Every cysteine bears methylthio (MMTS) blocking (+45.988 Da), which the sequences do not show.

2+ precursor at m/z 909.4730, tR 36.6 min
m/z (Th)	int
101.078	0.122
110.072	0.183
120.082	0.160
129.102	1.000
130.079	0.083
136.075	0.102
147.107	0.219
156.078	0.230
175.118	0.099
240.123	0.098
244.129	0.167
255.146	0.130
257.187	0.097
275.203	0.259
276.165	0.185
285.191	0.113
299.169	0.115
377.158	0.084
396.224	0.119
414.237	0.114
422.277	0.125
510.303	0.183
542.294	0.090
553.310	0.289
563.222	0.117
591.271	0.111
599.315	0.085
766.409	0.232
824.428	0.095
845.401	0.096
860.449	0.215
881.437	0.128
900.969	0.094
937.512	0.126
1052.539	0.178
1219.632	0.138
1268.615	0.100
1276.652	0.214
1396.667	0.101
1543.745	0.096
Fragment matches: 120.082 (immonium F); 129.102 (y1-H2O); 285.191 (b3); 396.224 (b4-H2O); 414.237 (b4); 422.277 (y3); 542.294 (b5); 599.315 (b6); 766.409 (y6); 824.428 (b8); 881.437 (y7); 900.969 (prec-NH3^2); 937.512 (b9); 1052.539 (b10); 1219.632 (y10); 1268.615 (b12); 1276.652 (y11); 1396.667 (b13); 1543.745 (b14)
Proposed sequence: KGVEQGPQIDSEQFKK
Confidence: high
PTMs: none | Chemical formula: C79H128N22O27 | Calculated mass: 1816.9319 Da | Mass error: -0.3 ppm | Explained intensity: 51%

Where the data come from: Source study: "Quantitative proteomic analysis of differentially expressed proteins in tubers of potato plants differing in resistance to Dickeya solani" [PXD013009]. Sample species: Solanum tuberosum. The study compares tuber proteomes of potato cultivars and diploid Solanum hybrid clones that are highly resistant or susceptible to the soft-rot bacterium Dickeya solani. Tubers were wounded and inoculated with bacteria, mock-inoculated with water, or left intact, and sampled 8 hours later for label-free proteomics. Sample details: material: tuber tissue. The digestion used trypsin. Instrument | Q Exactive.